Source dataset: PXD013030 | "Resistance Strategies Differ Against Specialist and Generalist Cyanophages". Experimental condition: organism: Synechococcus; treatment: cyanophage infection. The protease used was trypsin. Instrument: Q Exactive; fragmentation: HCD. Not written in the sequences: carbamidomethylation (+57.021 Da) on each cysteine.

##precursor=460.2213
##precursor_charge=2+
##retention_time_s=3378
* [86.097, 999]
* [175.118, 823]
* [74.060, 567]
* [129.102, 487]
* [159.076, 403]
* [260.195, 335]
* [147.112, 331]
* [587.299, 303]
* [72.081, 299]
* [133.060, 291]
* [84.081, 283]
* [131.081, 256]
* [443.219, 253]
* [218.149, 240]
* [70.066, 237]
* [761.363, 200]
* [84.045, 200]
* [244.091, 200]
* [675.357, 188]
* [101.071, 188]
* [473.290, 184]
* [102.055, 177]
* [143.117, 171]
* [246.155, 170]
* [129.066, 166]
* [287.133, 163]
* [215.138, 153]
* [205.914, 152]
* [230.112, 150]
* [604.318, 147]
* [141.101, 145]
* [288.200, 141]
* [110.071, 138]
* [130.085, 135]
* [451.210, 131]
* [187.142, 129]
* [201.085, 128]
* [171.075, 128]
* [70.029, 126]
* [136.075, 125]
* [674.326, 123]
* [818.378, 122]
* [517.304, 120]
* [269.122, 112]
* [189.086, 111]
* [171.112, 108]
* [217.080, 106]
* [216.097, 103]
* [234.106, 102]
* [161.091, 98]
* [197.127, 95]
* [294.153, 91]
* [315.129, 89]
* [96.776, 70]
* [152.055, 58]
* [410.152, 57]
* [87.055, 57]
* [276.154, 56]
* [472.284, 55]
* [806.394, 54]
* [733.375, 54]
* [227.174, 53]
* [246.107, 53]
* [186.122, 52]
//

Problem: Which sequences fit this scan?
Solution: TGSSPDDLK
Confidence: 99%

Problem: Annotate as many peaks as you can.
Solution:
ion	m/z
immonium L/I	86.097
a1	74.060
y1-H2O	129.102
b2	159.076
y2	260.195
y1	147.112
y5	587.299
immonium K-NH3	84.081
a2	131.081
immonium P	70.066
y7	761.363
y1-NH3	130.085
p-H2O++	451.210
y6	674.326
y8	818.378
y5++	294.153
b4-H2O	315.129
b3	246.107

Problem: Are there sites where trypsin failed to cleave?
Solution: No missed sites.